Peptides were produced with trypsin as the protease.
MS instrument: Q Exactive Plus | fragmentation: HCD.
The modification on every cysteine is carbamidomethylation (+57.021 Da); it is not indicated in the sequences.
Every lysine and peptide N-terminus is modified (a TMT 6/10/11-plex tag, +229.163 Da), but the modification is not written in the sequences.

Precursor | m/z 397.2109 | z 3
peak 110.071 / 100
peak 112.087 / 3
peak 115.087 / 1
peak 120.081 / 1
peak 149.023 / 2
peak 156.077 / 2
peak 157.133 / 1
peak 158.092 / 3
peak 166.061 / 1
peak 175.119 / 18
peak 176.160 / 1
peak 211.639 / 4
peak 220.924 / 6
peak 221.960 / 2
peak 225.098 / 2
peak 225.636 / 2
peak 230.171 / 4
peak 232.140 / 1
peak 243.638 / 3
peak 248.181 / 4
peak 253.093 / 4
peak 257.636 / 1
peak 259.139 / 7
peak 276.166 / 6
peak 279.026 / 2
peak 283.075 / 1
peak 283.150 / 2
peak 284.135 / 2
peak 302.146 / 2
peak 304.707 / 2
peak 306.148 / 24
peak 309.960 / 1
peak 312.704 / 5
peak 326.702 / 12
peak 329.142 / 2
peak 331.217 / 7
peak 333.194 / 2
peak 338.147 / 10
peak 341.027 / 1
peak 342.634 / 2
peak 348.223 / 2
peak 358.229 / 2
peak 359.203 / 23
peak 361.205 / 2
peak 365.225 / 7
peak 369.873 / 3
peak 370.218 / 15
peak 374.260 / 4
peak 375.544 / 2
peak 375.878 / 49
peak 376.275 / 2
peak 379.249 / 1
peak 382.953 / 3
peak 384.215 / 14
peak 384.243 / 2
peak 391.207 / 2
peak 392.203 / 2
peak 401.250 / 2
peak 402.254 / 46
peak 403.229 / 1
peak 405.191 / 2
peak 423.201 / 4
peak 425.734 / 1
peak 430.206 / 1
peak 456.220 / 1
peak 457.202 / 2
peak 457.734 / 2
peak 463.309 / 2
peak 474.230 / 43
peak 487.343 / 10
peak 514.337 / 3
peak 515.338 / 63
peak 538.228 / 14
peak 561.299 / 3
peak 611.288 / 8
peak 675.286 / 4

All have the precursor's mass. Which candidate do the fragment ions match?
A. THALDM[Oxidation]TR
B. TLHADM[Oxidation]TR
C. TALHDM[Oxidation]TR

C, namely TALHDM[Oxidation]TR.

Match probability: 99%
Peak labels: 175.12 y1, 276.17 y2, 423.20 y3, 538.23 y4, 675.29 y5, 338.15 y5++, 430.21 y7++, 331.22 b1, 402.25 b2, 515.34 b3, 326.70 b4++, 384.22 b5++, 457.73 b6++, 158.09 y1-NH3, 259.14 y2-NH3, 359.20 y3-CH4SO, 405.19 y3-H2O, 474.23 y4-CH4SO, 611.29 y5-CH4SO, 306.15 y5-CH4SO++, 329.14 y5-H2O++, 384.24 b2-H2O, 374.26 a2, 487.34 a3, 375.88 p-CH4SO+++, 391.21 p-H2O+++, 225.10 internal-HD-CO, 253.09 internal-HD, 110.07 imm H, 112.09 imm R-NH3, 230.17 cleaved tag